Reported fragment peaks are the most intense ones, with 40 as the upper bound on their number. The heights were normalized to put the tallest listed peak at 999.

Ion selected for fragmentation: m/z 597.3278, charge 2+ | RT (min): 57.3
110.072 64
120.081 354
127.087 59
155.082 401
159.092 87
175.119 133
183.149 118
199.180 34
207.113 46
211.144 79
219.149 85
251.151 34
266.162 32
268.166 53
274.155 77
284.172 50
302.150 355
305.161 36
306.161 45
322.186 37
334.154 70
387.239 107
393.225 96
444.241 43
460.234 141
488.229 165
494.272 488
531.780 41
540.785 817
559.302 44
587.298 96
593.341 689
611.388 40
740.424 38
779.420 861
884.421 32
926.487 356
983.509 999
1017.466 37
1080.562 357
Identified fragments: y(1) +R = 175.119, y(2) +F = 322.186, y(3) +A = 393.225, y(4) +T = 494.272, y(5) +V = 593.341, y(6) +W = 779.420, y(7) +F = 926.487, y(8) +G = 983.509, y(9) +P = 1080.562, y(9)^2+ = 540.785, b(2) +IP = 211.144, b(3) +G = 268.166, y(2)-17 = 305.161, y(9)-18^2+ = 531.780, a(2) = 183.149, int. PG-28 = 127.087, int. PG = 155.082, int. PGF = 302.150, int. FW-28 = 306.161, int. FW = 334.154, int. PGFW = 488.229, int. PGFWV = 587.298, immonium F = 120.081, immonium W = 159.092
Proposed peptide: IPGFWVTAFR
Confidence in the match: 0.99
Theoretical neutral mass: 1192.6393 Da
Error: +1.5 ppm
Share of listed intensity explained: 88%
Precursor neutral mass: 1192.641 Da

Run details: The sample was obtained from Homo sapiens. Fragmentation was carried out by HCD.